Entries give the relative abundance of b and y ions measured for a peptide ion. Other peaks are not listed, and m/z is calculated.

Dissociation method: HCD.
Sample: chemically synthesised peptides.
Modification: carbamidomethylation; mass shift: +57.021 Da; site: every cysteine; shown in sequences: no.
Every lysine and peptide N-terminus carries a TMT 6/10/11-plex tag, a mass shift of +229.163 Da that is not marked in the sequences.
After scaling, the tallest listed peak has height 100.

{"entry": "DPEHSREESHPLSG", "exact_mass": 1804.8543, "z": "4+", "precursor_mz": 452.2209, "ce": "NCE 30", "x": [163.071,276.155,345.197,354.679,373.208,403.861,412.530,432.872,442.250,478.558,487.895,510.909,540.767,548.604,549.762,571.292,577.615,605.289,618.292,648.805,682.813,717.334], "I": [28,2,100,5,12,2,3,5,15,60,6,5,3,3,5,18,2,22,9,91,2,57], "ann": ["y2","y3","b1","b4^2","y4","b8^3","y11^3","b9^3","b2","b10^3","y13^3","b11^3","b7^2","b12^3","y10^2","b3","b13^3","b8^2","y11^2","b9^2","y12^2","b10^2"]}

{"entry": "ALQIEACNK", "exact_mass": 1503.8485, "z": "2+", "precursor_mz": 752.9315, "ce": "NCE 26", "x": [301.207,376.276,414.291,542.350,655.434,721.386,784.477,850.429,963.513,1091.572], "I": [100,50,100,100,50,50,50,100,50,50], "ann": ["b1","y1","b2","b3","b4","y4","b5","y5","y6","y7"]}

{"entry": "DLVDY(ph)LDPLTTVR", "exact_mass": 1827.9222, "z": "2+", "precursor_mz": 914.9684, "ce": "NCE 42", "x": [175.119,274.187,345.197,375.235,458.281,476.283,557.350,672.377,686.420,801.446,915.406,1028.490,1143.517,1157.560,1484.740], "I": [22,6,53,5,26,6,14,31,100,1,7,3,14,1,1], "ann": ["y1","y2","b1","y3","b2","y4","b3","b4","y6","y7","b5","b6","b7","y9","y12"]}

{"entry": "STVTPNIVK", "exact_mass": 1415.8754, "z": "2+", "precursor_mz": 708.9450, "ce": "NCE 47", "x": [317.202,376.276,418.250,475.344,517.318,588.428,618.366,702.471,799.524,829.462,900.572], "I": [59,68,100,31,53,9,36,6,11,11,2], "ann": ["b1","y1","b2","y2","b3","y3","b4","y4","y5","b6","y6"]}

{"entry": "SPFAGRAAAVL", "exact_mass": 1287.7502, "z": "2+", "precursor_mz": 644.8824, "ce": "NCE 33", "x": [132.102,231.170,302.207,317.202,423.245,458.764,486.785,494.282,529.801,561.323,579.335,600.383,632.361,657.404,689.382,728.441,875.510,972.562,1058.594], "I": [2,11,1,100,20,6,5,7,28,7,72,1,8,6,2,4,3,57,3], "ann": ["y1","y2","y3","b1","b6^2","b7^2","y10^2","b8^2","b9^2","b3","b10^2","y6","b4","y7","b5","y8","y9","y10","b9"]}

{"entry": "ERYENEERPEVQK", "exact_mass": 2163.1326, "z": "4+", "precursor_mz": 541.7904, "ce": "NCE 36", "x": [252.671,258.161,359.213,376.276,404.214,415.253,445.888,461.235,493.303,504.334,521.253,525.756,557.825,590.278,596.962,602.650,603.403,622.346,668.328,679.367,732.445,743.889,781.376,807.420,825.420,829.498,894.939,903.471], "I": [5,33,8,77,38,15,33,21,23,100,31,54,90,36,8,15,41,36,13,85,10,23,13,5,26,36,5,5], "ann": ["y2^2","b2^2","b1","y1","b4^2","y5^2","b8^3","b5^2","y6^2","y2","b10^3","b6^2","y7^2","b7^2","b12^3","y12^3","y3","y8^2","b8^2","y9^2","y4","y10^2","b10^2","b4","y11^2","y5","b12^2","y12^2"]}

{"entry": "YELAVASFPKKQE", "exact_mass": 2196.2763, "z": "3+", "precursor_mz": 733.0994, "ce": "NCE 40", "x": [148.060,393.234,522.276,544.347,617.882,633.377,635.360,661.398,696.916,706.397,746.450,781.969,782.961,805.466,838.511,876.503,903.032,963.535,990.635,1087.688,1110.603,1234.756,1321.788,1392.825,1491.894], "I": [3,46,86,45,13,23,57,10,14,100,8,10,7,46,7,28,2,16,5,32,4,7,5,6,2], "ann": ["y1","b1","b2","y5^2","y6^2","y3","b3","y7^2","y8^2","b4","y9^2","y10^2","b10^2","b5","y11^2","b6","y12^2","b7","y4","y5","b8","y6","y7","y8","y9"]}

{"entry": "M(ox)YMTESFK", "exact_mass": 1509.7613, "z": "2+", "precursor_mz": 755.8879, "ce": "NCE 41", "x": [376.276,377.206,523.344,540.269,610.376,671.309,739.419,840.466,901.400,971.507,1134.570], "I": [88,30,56,10,100,9,57,70,6,53,52], "ann": ["y1","b1","y2","b2","y3","b3","y4","y5","b5","y6","y7"]}

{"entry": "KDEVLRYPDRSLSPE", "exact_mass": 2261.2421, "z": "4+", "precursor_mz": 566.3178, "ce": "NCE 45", "x": [148.060,245.113,294.218,332.145,351.731,400.589,416.252,454.943,465.787,522.329,525.636,532.261,577.670,600.379,606.681,610.307,644.375,673.386,688.362,716.383,780.904,787.951,803.389,831.498,838.418,866.001,900.442,909.517,930.566,1063.505], "I": [6,100,5,7,52,16,44,2,23,13,20,1,4,3,3,1,3,7,11,4,5,4,1,2,2,3,9,1,1,4], "ann": ["y1","y2","b1^2","y3","b2^2","b6^3","b3^2","b7^3","b4^2","b5^2","b9^3","y5","b10^3","b6^2","b11^3","y10^2","b12^3","b13^3","y6","y12^2","y13^2","b9^2","y7","b3","y14^2","b10^2","y8","b11^2","b4","y9"]}

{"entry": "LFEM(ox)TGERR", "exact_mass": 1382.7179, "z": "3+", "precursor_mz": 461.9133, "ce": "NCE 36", "x": [166.114,175.119,230.635,259.146,309.670,331.220,343.254,383.187,460.263,490.323,517.284,521.243,605.310,618.332,619.365,766.401,1053.512], "I": [100,60,3,56,23,14,67,6,2,94,11,4,4,10,100,4,2], "ann": ["y2^2","y1","y3^2","y4^2","y5^2","y2","b1","y6^2","y3","b2","y4","y8^2","b8^2","y5","b3","b4","b7"]}

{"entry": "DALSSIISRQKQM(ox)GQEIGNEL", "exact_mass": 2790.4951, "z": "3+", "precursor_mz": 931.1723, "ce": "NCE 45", "x": [132.102,345.197,416.234,529.318,586.845,616.350,650.875,703.382,816.466,829.504,893.533,929.551,1016.583,1172.684,1300.742], "I": [10,100,61,36,7,26,2,43,21,2,3,10,4,2,2], "ann": ["y1","b1","b2","b3","b9^2","b4","b10^2","b5","b6","b11^2","b12^2","b7","b8","b9","b10"]}

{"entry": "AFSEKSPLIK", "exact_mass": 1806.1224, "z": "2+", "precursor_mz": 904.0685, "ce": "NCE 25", "x": [301.207,376.276,448.276,489.360,572.397,636.918,659.892,664.350,699.497,716.434,753.968,786.529,1021.608,1108.640,1143.786,1272.829,1318.777,1359.861,1431.861], "I": [12,100,12,18,34,6,12,18,38,61,33,25,33,34,12,10,17,16,64], "ann": ["b1","y1","b2","y2","y6^2","y7^2","b8^2","b4","y4","b9^2","y9^2","y5","b5","b6","y6","y7","b8","y8","b9"]}